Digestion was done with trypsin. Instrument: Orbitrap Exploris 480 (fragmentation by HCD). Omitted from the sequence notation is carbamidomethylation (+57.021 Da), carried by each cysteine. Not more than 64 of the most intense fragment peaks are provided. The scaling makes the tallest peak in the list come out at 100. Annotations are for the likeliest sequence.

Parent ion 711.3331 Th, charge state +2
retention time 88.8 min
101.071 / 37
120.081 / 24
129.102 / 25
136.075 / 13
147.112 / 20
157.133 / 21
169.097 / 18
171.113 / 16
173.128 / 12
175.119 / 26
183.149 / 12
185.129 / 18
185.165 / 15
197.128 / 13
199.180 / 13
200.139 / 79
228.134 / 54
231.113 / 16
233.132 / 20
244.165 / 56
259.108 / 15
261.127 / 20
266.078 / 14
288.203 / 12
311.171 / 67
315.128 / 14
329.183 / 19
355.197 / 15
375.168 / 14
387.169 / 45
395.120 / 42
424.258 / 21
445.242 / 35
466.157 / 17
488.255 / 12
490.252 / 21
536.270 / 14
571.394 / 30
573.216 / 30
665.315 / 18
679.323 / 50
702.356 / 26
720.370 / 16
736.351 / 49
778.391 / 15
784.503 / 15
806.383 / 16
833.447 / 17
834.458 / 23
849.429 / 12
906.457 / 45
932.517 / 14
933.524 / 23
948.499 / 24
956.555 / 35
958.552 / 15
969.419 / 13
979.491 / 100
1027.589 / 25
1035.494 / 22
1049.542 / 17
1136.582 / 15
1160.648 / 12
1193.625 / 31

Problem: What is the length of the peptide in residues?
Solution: 12 residues.

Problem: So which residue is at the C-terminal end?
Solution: Lysine (K).

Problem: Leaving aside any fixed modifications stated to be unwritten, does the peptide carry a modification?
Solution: Yes, it bears cyclisation to pyroglutamate on the N-terminus.

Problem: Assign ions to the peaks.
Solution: y1 (147.112), y2 (244.165), y4 (536.270), y5 (665.315), y6 (736.351), y7 (849.429), y8 (906.457), y9 (1035.494), b2 (259.108), b3 (387.169), y1-H2O (129.102), y3-H2O (355.197), a2 (231.113), int. QEG (315.128), imm Q (101.071), imm F (120.081), imm Y (136.075)

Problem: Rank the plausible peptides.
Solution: (-17.03)-QFQEGLAEYEPK
Probability correct: 0.99
Likely also present: M(+15.99)LNIVIFGAPGSGK (2+), giving b2 (261.127), b3 (375.168), y5 (445.242), b4 (488.255), y8 (720.370), y9 (833.447), y10 (932.517)